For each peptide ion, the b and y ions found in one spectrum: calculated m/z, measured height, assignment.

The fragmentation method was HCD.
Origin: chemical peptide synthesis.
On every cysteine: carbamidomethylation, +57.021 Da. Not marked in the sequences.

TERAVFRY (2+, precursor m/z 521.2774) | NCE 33
182.0812	67	y1
231.0975	33	b2
387.1987	33	b3
406.2323	100	y6 2+
430.7405	100	b7 2+
557.3042	67	b5
584.3191	33	y4
655.3562	100	y5
704.3726	67	b6

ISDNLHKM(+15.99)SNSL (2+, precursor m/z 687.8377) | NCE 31
110.0706	11	imm(H)
201.1234	72	b2
219.1339	42	y2
316.1503	16	b3
420.2089	12	y4
430.1932	58	b4
521.7529	24	b9 2+
530.2662	32	y9 2+
543.2773	17	b5
567.2443	17	y5
578.7744	70	b10 2+
587.7797	32	y10 2+
622.2904	66	b11 2+
631.2957	100	y11 2+
680.3362	45	b6
695.3392	75	y6
808.4312	35	b7
832.3982	71	y7
945.4822	17	y8
955.4666	16	b8
1156.5415	16	b10

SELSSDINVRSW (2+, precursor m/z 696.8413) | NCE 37
205.0972	3	y1
217.0819	100	b2
292.1292	5	y2
330.1660	13	b3
417.1980	4	b4
448.2303	21	y3
547.2987	13	y4
619.2570	1	b6
661.3416	40	y5
774.4257	58	y6
889.4526	26	y7
976.4847	58	y8
1063.5167	99	y9
1101.5535	2	b10
1176.6007	30	y10

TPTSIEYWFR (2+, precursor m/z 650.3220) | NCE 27
175.1190	37	y1
199.1077	70	b2
300.1554	26	b3
387.1874	9	b4
500.2715	14	b5
599.7982	100	y9 2+
671.3300	42	y4
800.3726	100	y5
913.4567	42	y6
1000.4887	62	y7
1101.5364	97	y8

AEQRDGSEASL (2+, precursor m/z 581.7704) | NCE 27
132.1019	24	y1
201.0870	13	b2
219.1339	74	y2
290.1711	8	y3
372.6672	3	b7 2+
437.1885	23	b8 2+
472.7070	40	b9 2+
485.2467	6	b4
516.2231	36	b10 2+
600.2736	7	b5
657.2951	7	b6
744.3271	15	b7
834.3952	4	y8
873.3697	48	b8
944.4068	100	b9
962.4537	13	y9
1031.4388	33	b10